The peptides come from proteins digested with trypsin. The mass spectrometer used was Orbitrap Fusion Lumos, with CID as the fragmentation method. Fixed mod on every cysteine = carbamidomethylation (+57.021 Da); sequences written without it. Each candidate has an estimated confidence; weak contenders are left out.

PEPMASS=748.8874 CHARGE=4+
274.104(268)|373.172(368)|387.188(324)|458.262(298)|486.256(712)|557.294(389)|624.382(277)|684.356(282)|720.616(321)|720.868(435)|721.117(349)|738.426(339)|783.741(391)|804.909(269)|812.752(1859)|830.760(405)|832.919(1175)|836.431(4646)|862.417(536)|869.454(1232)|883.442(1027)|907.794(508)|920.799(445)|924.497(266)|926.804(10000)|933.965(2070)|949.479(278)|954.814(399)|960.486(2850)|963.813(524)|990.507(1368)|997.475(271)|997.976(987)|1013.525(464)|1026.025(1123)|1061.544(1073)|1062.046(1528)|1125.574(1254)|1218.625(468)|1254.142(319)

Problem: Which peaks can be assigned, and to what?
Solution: internal-TGD (274.10); internal-TGDV (373.17); b4 (387.19); a5 (458.26); b5 (486.26); b6 (557.29); y6 (624.38); y19^3+ (684.36); y28^4+ (720.62); y28^4+ isotope (720.87); y28^4+ 2nd isotope (721.12); y7 (738.43); y22^3+ (783.74); y23^3+ (812.75); y15^2+ (832.92); y24^3+ (836.43); y25^3+ (869.45); y16^2+ (883.44); y26^3+ (907.79); y8 (924.50); y27^3+ (926.80); y17^2+ (933.97); b28^3+ (949.48); y28^3+ (960.49); y18^2+ (990.51); b11 (1013.53); y19^2+ (1026.03); y20^2+ (1061.54); y20^2+ isotope (1062.05); y21^2+ (1125.57); y23^2+ (1218.63); y24^2+ (1254.14)

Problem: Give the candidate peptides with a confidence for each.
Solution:
#1 ITGDVASVQAAITTGAHFAEQWNGLVAHK (confident)